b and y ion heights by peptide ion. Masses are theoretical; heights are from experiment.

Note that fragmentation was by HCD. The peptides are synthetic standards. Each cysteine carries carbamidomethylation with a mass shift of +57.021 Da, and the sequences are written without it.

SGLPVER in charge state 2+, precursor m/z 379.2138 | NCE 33
    [145.061, 6.0] b2
    [175.119, 38.0] y1
    [250.645, 29.0] y4 2+
    [258.145, 2.0] b3
    [304.162, 12.0] y2
    [403.230, 25.0] y3
    [500.283, 100.0] y4
    [613.367, 3.0] y5
    [670.388, 4.0] y6

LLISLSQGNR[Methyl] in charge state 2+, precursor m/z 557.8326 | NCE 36
    [189.135, 41.0] y1
    [227.175, 61.0] b2
    [340.259, 2.0] b3
    [360.199, 12.0] y3
    [488.258, 10.0] y4
    [575.290, 50.0] y5
    [688.374, 27.0] y6
    [775.406, 100.0] y7
    [888.490, 55.0] y8
    [1001.574, 3.0] y9

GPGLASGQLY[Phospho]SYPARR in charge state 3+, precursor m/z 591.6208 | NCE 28
    [155.081, 14.0] b2
    [175.119, 5.0] y1
    [212.103, 24.0] b3
    [250.159, 4.0] y4 2+
    [325.187, 9.0] b4
    [396.224, 6.0] b5
    [496.721, 2.0] y7 2+
    [499.310, 8.0] y4
    [553.263, 4.0] y8 2+
    [617.292, 2.0] y9 2+
    [645.803, 21.0] y10 2+
    [662.373, 2.0] y5
    [689.319, 56.0] y11 2+
    [724.838, 100.0] y12 2+
    [749.405, 3.0] y6
    [781.380, 12.0] y13 2+
    [809.891, 52.0] y14 2+
    [992.435, 5.0] y7
    [1105.519, 3.0] y8

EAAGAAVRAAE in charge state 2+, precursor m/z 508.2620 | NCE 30
    [148.060, 17.0] y1
    [201.087, 34.0] b2
    [219.098, 5.0] y2
    [272.124, 8.0] b3
    [290.135, 1.0] y3
    [308.674, 3.0] y6 2+
    [329.146, 5.0] b4
    [344.193, 4.0] y7 2+
    [363.698, 2.0] b8 2+
    [372.704, 3.0] y8 2+
    [399.217, 1.0] b9 2+
    [400.183, 5.0] b5
    [408.222, 3.0] y9 2+
    [446.236, 27.0] y4
    [471.220, 2.0] b6
    [545.304, 52.0] y5
    [616.341, 100.0] y6
    [687.378, 34.0] y7
    [726.389, 3.0] b8
    [744.400, 80.0] y8
    [797.426, 2.0] b9
    [815.437, 58.0] y9
    [868.464, 3.0] b10
    [886.474, 4.0] y10